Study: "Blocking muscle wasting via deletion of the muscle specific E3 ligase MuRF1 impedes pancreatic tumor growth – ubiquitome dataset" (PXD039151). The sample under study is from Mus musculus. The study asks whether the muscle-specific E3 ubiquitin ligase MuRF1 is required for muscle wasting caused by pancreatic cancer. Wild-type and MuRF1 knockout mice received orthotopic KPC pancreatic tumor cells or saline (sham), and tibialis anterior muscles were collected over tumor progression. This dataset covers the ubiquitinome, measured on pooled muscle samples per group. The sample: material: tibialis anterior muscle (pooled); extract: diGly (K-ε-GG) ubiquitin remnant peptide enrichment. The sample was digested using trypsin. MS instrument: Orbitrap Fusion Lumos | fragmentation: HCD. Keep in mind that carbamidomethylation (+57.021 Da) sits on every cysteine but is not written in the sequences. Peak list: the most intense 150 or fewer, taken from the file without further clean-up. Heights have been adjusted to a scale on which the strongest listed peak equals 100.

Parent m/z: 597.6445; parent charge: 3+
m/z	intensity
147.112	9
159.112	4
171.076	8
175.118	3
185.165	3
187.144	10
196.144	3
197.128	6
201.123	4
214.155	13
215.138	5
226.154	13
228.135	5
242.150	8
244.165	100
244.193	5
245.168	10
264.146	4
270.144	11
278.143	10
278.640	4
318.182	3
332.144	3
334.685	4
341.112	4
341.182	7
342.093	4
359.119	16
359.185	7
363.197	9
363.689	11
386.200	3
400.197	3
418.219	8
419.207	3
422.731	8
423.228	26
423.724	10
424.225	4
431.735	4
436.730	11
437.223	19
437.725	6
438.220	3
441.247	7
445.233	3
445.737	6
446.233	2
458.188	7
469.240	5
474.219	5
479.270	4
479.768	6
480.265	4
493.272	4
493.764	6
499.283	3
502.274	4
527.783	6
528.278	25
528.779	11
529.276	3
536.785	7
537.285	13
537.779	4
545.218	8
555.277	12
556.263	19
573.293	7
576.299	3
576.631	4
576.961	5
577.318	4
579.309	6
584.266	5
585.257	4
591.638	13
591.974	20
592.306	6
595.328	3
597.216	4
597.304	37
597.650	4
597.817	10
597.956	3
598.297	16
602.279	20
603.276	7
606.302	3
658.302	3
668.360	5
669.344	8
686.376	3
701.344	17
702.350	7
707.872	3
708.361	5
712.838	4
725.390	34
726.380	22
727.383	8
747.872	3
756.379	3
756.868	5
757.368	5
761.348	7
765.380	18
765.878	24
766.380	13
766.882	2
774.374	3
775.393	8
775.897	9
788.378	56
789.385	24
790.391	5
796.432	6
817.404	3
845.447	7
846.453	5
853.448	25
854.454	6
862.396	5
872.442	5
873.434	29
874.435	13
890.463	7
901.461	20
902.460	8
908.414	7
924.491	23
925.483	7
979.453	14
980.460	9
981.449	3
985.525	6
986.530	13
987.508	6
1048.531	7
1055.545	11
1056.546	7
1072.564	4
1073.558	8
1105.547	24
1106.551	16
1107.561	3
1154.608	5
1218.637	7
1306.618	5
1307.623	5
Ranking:
* QLGHHIGFLSVQDDPK (confidence 99%)
Theoretical neutral mass: 1789.9111 Da
Error: +0.3 ppm
Share of listed intensity explained: 60%
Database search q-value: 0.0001
Protein match: Nebulin (Neb, A0A571BF58)
Position in protein: 2310-2325
Species: Mus musculus
Observed mass: 1789.912 Da
Interpreted peaks: {"147.112": "y1", "201.123": "int LS", "214.155": "a2", "226.154": "y2-H2O", "228.135": "int VQ", "242.150": "b2", "244.165": "y2", "245.168": "y2 M+1", "278.143": "b5-H2O^2", "318.182": "int IGF", "332.144": "int GHH", "334.685": "b6-H2O^2", "341.182": "y3-H2O", "359.119": "int QDD", "363.197": "b7-H2O^2", "363.689": "b7-NH3^2", "418.219": "b4-H2O", "419.207": "b4-NH3", "436.730": "b8-H2O^2", "437.223": "b8-NH3^2", "437.725": "b8-NH3^2 M+1", "445.233": "int LGHH", "445.737": "b8^2", "458.188": "int VQDD", "474.219": "y4", "493.272": "b9-H2O^2", "493.764": "b9-NH3^2", "502.274": "b9^2", "536.785": "b10-H2O^2", "537.285": "b10-NH3^2", "555.277": "b5-H2O", "556.263": "b5-NH3", "573.293": "b5", "584.266": "y5-H2O", "585.257": "y5-NH3", "591.638": "precursor-H2O^3", "591.974": "precursor-NH3^3", "592.306": "precursor-NH3^3 M+1", "595.328": "b11^2", "602.279": "y5", "668.360": "b6-H2O", "669.344": "b6-NH3", "686.376": "b6", "701.344": "y6", "702.350": "y6 M+1", "707.872": "b13-H2O^2", "708.361": "b13-NH3^2", "725.390": "b7-H2O", "765.380": "b14-H2O^2", "765.878": "b14-NH3^2", "766.380": "b14-NH3^2 M+1", "766.882": "b14-NH3^2 M+2", "774.374": "b14^2", "775.393": "y14^2", "775.897": "y14^2 M+1", "788.378": "y7", "789.385": "y7 M+1", "790.391": "y7 M+2", "872.442": "b8-H2O", "873.434": "b8-NH3", "874.435": "b8-NH3 M+1", "890.463": "b8", "901.461": "y8", "902.460": "y8 M+1", "985.525": "b9-H2O", "986.530": "b9-NH3", "1048.531": "y9", "1072.564": "b10-H2O", "1073.558": "b10-NH3", "1105.547": "y10", "1106.551": "y10 M+1", "1107.561": "y10 M+2", "1218.637": "y11"}